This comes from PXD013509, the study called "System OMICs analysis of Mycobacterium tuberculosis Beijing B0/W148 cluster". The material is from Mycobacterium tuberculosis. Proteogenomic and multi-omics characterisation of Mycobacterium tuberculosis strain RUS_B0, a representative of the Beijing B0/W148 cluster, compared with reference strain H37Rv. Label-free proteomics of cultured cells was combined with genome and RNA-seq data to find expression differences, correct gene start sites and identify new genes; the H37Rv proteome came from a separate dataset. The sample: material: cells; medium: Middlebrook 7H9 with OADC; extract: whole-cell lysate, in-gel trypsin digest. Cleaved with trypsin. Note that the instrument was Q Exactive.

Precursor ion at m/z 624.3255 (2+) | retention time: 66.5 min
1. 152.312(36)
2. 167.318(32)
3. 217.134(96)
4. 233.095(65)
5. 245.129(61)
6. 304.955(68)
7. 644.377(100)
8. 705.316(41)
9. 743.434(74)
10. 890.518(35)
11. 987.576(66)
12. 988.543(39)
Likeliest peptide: MEPFVGELIGR
P(correct): 90%
Molecular formula: C56H90N14O16S
Precursor error: -1.2 ppm
Explained intensity: 70%
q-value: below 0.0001
Observed mass: 1246.636 Da
Order taken from the database: M1-E2, G6-R11
Explained peaks:
internal PF-CO 217.134
a2 233.095
internal PF 245.129
y6 644.377
y7 743.434
y8 890.518
y9 987.576